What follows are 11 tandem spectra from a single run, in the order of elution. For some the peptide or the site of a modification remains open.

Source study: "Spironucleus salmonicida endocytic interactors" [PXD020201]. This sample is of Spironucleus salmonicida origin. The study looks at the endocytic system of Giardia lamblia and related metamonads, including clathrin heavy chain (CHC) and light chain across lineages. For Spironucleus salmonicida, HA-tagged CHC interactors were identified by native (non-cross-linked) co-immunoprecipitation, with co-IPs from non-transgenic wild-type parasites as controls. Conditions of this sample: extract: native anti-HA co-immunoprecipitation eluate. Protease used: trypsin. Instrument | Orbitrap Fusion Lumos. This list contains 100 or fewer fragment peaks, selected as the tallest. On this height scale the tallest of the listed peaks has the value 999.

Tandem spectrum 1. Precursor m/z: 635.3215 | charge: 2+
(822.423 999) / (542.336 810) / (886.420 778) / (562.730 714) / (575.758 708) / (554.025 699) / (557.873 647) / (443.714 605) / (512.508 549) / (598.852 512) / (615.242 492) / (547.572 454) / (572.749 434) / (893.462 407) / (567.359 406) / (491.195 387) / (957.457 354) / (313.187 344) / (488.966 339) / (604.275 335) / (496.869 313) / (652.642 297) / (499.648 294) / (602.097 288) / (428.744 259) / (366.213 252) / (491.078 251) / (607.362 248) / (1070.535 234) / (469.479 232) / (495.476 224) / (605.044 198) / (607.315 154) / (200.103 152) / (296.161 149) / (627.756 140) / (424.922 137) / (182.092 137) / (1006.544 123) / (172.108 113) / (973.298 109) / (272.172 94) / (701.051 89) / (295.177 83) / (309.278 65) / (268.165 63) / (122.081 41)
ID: QAIAPNQQM(ox)PR - good
Taxon: Spironucleus salmonicida
Peak annotations:
a2+	172.108
b2-H2O+	182.092
b2+	200.103
y2+	272.172
b3-H2O+	295.177
b3-NH3+	296.161
b3+	313.187
b4-H2O+	366.213
y7++	443.714
y7-CH4SO+	822.423
y7+	886.420
y8-CH4SO+	893.462
y8+	957.457
y9-CH4SO+	1006.544
y9+	1070.535

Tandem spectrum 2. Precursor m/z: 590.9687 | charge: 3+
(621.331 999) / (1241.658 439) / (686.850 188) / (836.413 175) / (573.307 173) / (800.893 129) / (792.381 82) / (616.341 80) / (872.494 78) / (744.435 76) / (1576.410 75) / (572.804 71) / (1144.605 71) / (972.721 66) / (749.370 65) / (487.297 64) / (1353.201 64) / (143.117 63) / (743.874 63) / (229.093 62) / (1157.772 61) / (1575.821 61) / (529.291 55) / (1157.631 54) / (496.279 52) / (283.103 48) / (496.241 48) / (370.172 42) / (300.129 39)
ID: VANNMPSGQQKEQAIR - firm
Taxon: Spironucleus salmonicida
Peak annotations:
a2+	143.117
internal NN	229.093
internal ANN	300.129
internal PSGQ	370.172
y4+	487.297
y9++	529.291
y10++	572.804
y5+	616.341
y11++	621.331
y12++	686.850
y13++	743.874
y6+	744.435
y14-NH3++	792.381
y14++	800.893
y15++	836.413
y7+	872.494
y10+	1144.605
y11+	1241.658

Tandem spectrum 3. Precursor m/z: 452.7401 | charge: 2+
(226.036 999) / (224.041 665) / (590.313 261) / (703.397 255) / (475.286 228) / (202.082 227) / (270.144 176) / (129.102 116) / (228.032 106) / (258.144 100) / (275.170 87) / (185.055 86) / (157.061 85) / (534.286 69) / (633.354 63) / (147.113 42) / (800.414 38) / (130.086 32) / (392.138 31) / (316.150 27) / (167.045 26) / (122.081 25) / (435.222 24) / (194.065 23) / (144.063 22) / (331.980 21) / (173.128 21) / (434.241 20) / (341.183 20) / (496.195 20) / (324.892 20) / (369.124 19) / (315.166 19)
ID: SNLDSLQK - firm
Taxon: Spironucleus salmonicida
Peak annotations:
y1-H2O+	129.102
y1-NH3+	130.086
y1+	147.113
b2-NH3+	185.055
b2+	202.082
y2-NH3+	258.144
y2+	275.170
b3+	315.166
internal LDS	316.150
y4+	475.286
y5+	590.313
y6+	703.397
y7-NH3+	800.414

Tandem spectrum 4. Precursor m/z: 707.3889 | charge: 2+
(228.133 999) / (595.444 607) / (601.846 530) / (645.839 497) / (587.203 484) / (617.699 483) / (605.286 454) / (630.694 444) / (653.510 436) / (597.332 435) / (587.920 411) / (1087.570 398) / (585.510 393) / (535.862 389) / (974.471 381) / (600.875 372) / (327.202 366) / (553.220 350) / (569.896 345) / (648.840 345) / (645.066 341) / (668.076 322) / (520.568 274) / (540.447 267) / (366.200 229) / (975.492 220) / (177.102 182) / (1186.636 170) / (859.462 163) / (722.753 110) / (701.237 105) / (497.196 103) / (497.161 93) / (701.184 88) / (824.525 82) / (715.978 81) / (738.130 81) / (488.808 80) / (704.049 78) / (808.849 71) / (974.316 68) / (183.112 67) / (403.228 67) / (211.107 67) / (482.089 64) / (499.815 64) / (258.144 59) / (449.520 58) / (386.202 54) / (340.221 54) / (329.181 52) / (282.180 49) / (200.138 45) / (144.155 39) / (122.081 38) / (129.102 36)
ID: INVLDTQVQQQK - good
Taxon: Spironucleus salmonicida
Peak annotations:
y1-H2O+	129.102
a2+	200.138
b2-NH3+	211.107
b2+	228.133
y2-NH3+	258.144
b3+	327.202
internal TQV	329.181
y3-NH3+	386.202
y3+	403.228
y7+	859.462
y9+	1087.570
y10+	1186.636

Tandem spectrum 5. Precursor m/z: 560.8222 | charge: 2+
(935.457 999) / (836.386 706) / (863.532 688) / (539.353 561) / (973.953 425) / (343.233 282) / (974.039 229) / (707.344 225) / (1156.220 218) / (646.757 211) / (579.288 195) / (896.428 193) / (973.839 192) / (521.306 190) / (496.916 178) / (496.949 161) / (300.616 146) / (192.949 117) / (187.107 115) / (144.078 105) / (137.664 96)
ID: QEPQVPVPVK - good
Taxon: Spironucleus salmonicida
Peak annotations:
y3+	343.233
internal PQVPV	521.306
y5+	539.353
y8+	863.532

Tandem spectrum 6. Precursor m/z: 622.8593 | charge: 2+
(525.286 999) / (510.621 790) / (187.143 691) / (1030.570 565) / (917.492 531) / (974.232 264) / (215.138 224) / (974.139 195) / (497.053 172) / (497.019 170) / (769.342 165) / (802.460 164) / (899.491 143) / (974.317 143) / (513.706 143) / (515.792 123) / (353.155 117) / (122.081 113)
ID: TLLDIDDKLAK - good
Peak annotations:
a2+	187.143
b2+	215.138
y9++	515.792
y7+	802.460
y8-H2O+	899.491
y8+	917.492
y9+	1030.570

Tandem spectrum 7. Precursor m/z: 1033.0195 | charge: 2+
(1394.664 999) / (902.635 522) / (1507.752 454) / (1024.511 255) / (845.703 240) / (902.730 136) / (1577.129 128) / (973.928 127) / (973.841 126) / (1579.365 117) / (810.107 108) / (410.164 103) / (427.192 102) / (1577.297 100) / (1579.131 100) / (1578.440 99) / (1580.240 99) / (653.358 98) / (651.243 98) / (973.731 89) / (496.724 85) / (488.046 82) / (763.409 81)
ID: QNTTILPYQNEYLGASPR - tentative
Peak annotations:
b4-H2O+	427.192
b6-H2O+	653.358
y7+	763.409
precursor-NH3++	1024.511
y12+	1394.664
y13+	1507.752

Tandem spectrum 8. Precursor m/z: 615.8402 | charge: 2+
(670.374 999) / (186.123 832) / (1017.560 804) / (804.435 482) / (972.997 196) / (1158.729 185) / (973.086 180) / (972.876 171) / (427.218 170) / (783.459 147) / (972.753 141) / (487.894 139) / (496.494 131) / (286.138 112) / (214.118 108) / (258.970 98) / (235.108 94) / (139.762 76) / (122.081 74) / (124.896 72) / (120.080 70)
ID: NVSFIPSIEPK - good
Taxon: Spironucleus salmonicida
Peak annotations:
imm(F)	120.080
a2+	186.123
b2+	214.118
internal SF	235.108
internal PSIE	427.218
y6+	670.374
y7+	783.459
y9+	1017.560

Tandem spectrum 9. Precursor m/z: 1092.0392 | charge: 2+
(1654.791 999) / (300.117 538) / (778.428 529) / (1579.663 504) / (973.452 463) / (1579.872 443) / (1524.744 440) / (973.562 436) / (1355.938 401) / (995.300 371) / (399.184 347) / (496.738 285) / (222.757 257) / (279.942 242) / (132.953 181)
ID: ESTVIEGQEAFDVLTQTSTK - tentative
Peak annotations:
b3-H2O+	300.117
b4-H2O+	399.184
y7+	778.428
b9+	973.452
y14+	1524.744

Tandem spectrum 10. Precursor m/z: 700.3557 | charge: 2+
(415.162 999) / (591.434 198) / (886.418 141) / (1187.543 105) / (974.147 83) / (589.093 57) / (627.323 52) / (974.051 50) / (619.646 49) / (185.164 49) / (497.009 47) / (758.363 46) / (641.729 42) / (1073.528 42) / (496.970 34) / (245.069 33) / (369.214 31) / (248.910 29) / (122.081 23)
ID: VLDSVQMGTFFR - good
Taxon: Spironucleus salmonicida
Peak annotations:
a2+	185.164
y5+	627.323
y6+	758.363
y7+	886.418
y10+	1187.543

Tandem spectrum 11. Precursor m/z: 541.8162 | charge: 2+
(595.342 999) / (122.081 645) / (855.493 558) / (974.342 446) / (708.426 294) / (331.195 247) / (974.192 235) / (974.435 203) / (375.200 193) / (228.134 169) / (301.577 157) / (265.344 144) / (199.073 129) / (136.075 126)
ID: LNFITALYK - good
Taxon: Spironucleus salmonicida
Peak annotations:
imm(Y)	136.075
b2+	228.134
b3+	375.200
y5+	595.342
y6+	708.426
y7+	855.493